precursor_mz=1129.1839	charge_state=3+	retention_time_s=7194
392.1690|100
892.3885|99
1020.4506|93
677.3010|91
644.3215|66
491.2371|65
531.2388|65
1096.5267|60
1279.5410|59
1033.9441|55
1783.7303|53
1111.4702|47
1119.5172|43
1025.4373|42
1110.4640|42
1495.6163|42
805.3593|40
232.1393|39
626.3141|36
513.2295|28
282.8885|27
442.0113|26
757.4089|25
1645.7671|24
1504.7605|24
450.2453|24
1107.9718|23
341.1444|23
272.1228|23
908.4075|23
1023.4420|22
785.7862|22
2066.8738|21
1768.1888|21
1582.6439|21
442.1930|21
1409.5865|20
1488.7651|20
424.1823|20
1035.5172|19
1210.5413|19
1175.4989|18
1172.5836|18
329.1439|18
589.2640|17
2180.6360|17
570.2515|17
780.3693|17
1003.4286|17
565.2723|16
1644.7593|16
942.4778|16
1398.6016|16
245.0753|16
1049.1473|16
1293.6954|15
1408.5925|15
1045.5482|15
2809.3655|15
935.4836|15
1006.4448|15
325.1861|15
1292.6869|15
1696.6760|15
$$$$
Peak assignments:
232.1393	y2
392.1690	y3
491.2371	y4
677.3010	y6
805.3593	y7
892.3885	y8
1020.4506	y9
1119.5172	y10
1279.5410	y11
1408.5925	y12
1495.6163	y13
1582.6439	y14
1696.6760	y15
1783.7303	y16
2066.8738	y19
1033.9441	y19^2
531.2388	b6
644.3215	b7
757.4089	b8
942.4778	b10
1172.5836	b12
1003.4286	y9-NH3
1025.4373	y19-NH3^2
442.1930	b5-H2O
513.2295	b6-H2O
626.3141	b7-H2O
272.1228	internal AAE
1409.5865	y12 M+1
Candidates, best first:
1. TSAAEAILGQTEFPSVSNSSEC[+57.0215]VQSQGEVC[+57.0215]GR - very strong, 99%
Mods: carbamidomethylation on C22 and carbamidomethylation on C30
Intensity explained: 61%
Bonds covered: 20 of 31
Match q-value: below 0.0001
Precursor neutral mass: 3384.530 Da
Residues whose order the peaks leave open: T1-A6, G9-Q10, T11-E12, P14-V16, G27-E28, G31-R32
Further peaks fit a co-eluting peptide: QTETQPC[+57.0215]DDPVQAELDDETVSDEDVDAGFR [z=3] - y4 450.2453, y5 565.2723, y8 908.4075, y10 1110.4640

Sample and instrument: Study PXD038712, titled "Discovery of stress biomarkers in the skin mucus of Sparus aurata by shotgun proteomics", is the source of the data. Taxonomy: Sparus aurata. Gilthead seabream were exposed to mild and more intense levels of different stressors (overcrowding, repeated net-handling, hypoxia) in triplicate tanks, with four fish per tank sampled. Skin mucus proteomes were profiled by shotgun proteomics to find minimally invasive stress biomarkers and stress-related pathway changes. Conditions of this sample: material: skin mucus; treatment: hypoxia. Cleavage enzyme: trypsin. The instrument in this experiment was Q Exactive.